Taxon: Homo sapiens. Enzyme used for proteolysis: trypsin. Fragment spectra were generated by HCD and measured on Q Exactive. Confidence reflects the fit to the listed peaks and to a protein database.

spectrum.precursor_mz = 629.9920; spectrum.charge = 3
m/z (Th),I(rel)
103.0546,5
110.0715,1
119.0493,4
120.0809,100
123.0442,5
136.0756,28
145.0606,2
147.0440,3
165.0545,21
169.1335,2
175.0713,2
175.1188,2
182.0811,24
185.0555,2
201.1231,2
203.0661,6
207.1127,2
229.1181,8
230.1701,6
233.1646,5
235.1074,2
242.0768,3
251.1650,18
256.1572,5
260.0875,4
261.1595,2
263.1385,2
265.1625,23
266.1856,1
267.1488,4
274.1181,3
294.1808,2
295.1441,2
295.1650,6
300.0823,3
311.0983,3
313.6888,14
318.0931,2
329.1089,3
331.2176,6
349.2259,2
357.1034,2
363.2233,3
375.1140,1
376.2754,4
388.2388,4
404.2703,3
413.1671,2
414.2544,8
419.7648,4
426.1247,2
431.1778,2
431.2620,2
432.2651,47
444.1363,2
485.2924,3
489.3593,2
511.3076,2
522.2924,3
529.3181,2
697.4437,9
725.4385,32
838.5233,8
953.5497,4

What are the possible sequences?
(+229.16)-TTPPVLDSDGSFFLY (prob. 99%)

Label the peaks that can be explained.
imm. F = 120.0809 | imm. Y = 136.0756 | internal GS = 145.0606 | internal DS-CO = 175.0713 | y1 = 182.0811 | internal DS-H2O = 185.0555 | internal LD-CO = 201.1231 | internal DS = 203.0661 | internal SF-CO = 207.1127 | internal LD = 229.1181 | whole tag = 230.1701 | internal FL-CO = 233.1646 | internal SF = 235.1074 | internal SDG-H2O = 242.0768 | internal SDG = 260.0875 | internal FL = 261.1595 | internal FF-CO = 267.1488 | internal PPV = 294.1808 | internal FF = 295.1441 | y2 = 295.1650 | internal DSD-H2O = 300.0823 | internal DSD = 318.0931 | b1 = 331.2176 | internal DSDG = 375.1140 | a2 = 404.2703 | b2-H2O = 414.2544 | internal LDSD = 431.1778 | b2 = 432.2651 | b3-H2O = 511.3076 | internal PPVLD = 522.2924 | b3 = 529.3181 | a5 = 697.4437 | b5 = 725.4385 | b6 = 838.5233 | b7 = 953.5497

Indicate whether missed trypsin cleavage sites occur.
No missed cleavages.